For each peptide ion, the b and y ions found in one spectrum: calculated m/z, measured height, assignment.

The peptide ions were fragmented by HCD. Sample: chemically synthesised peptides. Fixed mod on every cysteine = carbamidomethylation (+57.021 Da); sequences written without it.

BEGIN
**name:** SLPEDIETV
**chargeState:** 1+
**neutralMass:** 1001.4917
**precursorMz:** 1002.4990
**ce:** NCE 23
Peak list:
• 201.123 — 9 (b2);
• 298.176 — 8 (b3);
• 348.177 — 13 (y3);
• 427.219 — 51 (b4);
• 461.261 — 10 (y4);
• 542.246 — 75 (b5);
• 576.288 — 18 (y5);
• 655.330 — 241 (b6);
• 784.372 — 311 (b7);
• 802.383 — 999 (y7);
• 885.420 — 162 (b8)
END

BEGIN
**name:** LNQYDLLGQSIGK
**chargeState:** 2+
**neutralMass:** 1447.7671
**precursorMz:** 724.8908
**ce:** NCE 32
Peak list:
• 147.113 — 124 (y1);
• 204.134 — 621 (y2);
• 228.134 — 446 (b2);
• 317.218 — 145 (y3);
• 356.193 — 298 (b3);
• 404.250 — 377 (y4);
• 532.309 — 111 (y5);
• 589.330 — 999 (y6);
• 634.283 — 66 (b5);
• 702.414 — 464 (y7);
• 747.367 — 54 (b6);
• 815.499 — 335 (y8);
• 860.451 — 53 (b7);
• 930.525 — 600 (y9);
• 1093.589 — 633 (y10);
• 1221.647 — 187 (y11);
• 1335.690 — 62 (y12)
END

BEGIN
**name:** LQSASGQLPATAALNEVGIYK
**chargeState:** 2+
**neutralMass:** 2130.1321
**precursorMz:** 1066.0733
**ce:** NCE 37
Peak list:
• 147.113 — 193 (y1);
• 242.150 — 999 (b2);
• 310.176 — 576 (y2);
• 329.182 — 338 (b3);
• 400.219 — 86 (b4);
• 480.282 — 594 (y4);
• 544.273 — 205 (b6);
• 579.350 — 385 (y5);
• 672.331 — 166 (b7);
• 708.393 — 209 (y6);
• 785.415 — 142 (b8);
• 822.436 — 402 (y7);
• 935.520 — 224 (y8);
• 1006.557 — 199 (y9);
• 1077.594 — 126 (y10);
• 1178.642 — 77 (y11);
• 1346.731 — 664 (y13)
END

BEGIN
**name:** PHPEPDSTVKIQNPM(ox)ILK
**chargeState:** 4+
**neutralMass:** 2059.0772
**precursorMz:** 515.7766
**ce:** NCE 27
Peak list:
• 147.113 — 140 (y1);
• 231.111 — 85 (b4(2+));
• 235.119 — 999 (b2);
• 260.197 — 77 (y2);
• 279.637 — 128 (b5(2+));
• 309.188 — 734 (y5(2+));
• 332.172 — 12 (b3);
• 337.151 — 262 (b6(2+));
• 373.281 — 70 (y3);
• 380.667 — 70 (b7(2+));
• 434.260 — 13 (y11(3+));
• 461.214 — 674 (b4);
• 486.781 — 10 (y8(2+));
• 520.316 — 47 (y4);
• 533.964 — 358 (y14(3+));
• 544.772 — 13 (b10(2+));
• 550.828 — 238 (y9(2+));
• 600.363 — 445 (y10(2+));
• 609.329 — 64 (y16(3+));
• 617.369 — 497 (y5);
• 650.886 — 315 (y11(2+));
• 665.344 — 131 (b12(2+));
• 673.294 — 171 (b6);
• 694.403 — 536 (y12(2+));
• 722.365 — 167 (b13(2+));
• 731.412 — 96 (y6);
• 751.916 — 194 (y13(2+));
• 760.326 — 66 (b7);
• 800.442 — 156 (y14(2+));
• 859.471 — 85 (y7);
• 861.374 — 22 (b8);
• 960.442 — 41 (b9);
• 972.555 — 101 (y8);
• 1100.650 — 26 (y9)
END

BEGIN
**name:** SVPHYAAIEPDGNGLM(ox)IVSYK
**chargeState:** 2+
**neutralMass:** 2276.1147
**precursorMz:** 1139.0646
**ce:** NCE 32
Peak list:
• 147.113 — 64 (y1);
• 310.176 — 64 (y2);
• 397.208 — 390 (y3);
• 421.219 — 197 (b4);
• 496.277 — 93 (y4);
• 584.283 — 254 (b5);
• 609.361 — 55 (y5);
• 655.320 — 290 (b6);
• 655.326 — 290 (y12(2+));
• 726.357 — 311 (b7);
• 839.441 — 106 (b8);
• 968.484 — 435 (b9);
• 1046.014 — 999 (y19(2+));
• 1097.566 — 265 (y10);
• 1309.646 — 798 (y12);
• 1438.688 — 402 (y13);
• 1551.772 — 201 (y14);
• 1622.809 — 64 (y15);
• 1693.847 — 188 (y16)
END

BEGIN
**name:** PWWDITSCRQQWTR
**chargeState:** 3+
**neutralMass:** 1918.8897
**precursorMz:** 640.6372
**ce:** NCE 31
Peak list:
• 175.119 — 24 (y1);
• 276.167 — 4 (y2);
• 284.139 — 217 (b2);
• 470.219 — 17 (b3);
• 517.751 — 3 (y7(2+));
• 561.267 — 19 (y8(2+));
• 585.246 — 27 (b4);
• 590.305 — 6 (y4);
• 611.791 — 78 (y9(2+));
• 668.333 — 223 (y10(2+));
• 698.330 — 4 (b5);
• 718.363 — 13 (y5);
• 725.846 — 263 (y11(2+));
• 818.886 — 999 (y12(2+));
• 911.926 — 367 (y13(2+))
END

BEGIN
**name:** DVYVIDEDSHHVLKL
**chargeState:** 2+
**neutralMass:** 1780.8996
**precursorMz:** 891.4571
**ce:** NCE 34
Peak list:
• 215.103 — 610 (b2);
• 260.197 — 253 (y2);
• 373.281 — 76 (y3);
• 378.166 — 999 (b3);
• 472.349 — 27 (y4);
• 477.234 — 178 (b4);
• 590.318 — 14 (b5);
• 596.801 — 22 (y10(2+));
• 609.408 — 156 (y5);
• 653.344 — 32 (y11(2+));
• 702.878 — 36 (y12(2+));
• 746.467 — 44 (y6);
• 833.499 — 94 (y7);
• 948.526 — 38 (y8);
• 1077.569 — 70 (y9);
• 1192.596 — 229 (y10);
• 1305.680 — 244 (y11);
• 1310.565 — 44 (b11);
• 1404.748 — 93 (y12);
• 1409.633 — 25 (b12);
• 1567.812 — 20 (y13)
END

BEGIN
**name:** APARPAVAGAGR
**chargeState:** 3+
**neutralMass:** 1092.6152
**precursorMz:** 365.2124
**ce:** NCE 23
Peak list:
• 152.092 — 10 (y3(2+));
• 169.097 — 86 (b2);
• 175.119 — 80 (y1);
• 180.603 — 23 (y4(2+));
• 198.621 — 15 (b4(2+));
• 216.122 — 144 (y5(2+));
• 232.140 — 58 (y2);
• 247.148 — 58 (b5(2+));
• 265.656 — 18 (y6(2+));
• 282.666 — 52 (b6(2+));
• 303.178 — 94 (y3);
• 332.200 — 279 (b7(2+));
• 349.701 — 10 (y8(2+));
• 360.199 — 589 (y4);
• 367.719 — 86 (b8(2+));
• 396.230 — 52 (b9(2+));
• 396.235 — 52 (b4);
• 427.751 — 51 (y9(2+));
• 431.236 — 547 (y5);
• 463.270 — 942 (y10(2+));
• 493.288 — 67 (b5);
• 511.796 — 999 (y11(2+));
• 530.305 — 43 (y6);
• 564.325 — 216 (b6);
• 663.394 — 183 (b7);
• 698.394 — 26 (y8);
• 734.431 — 20 (b8)
END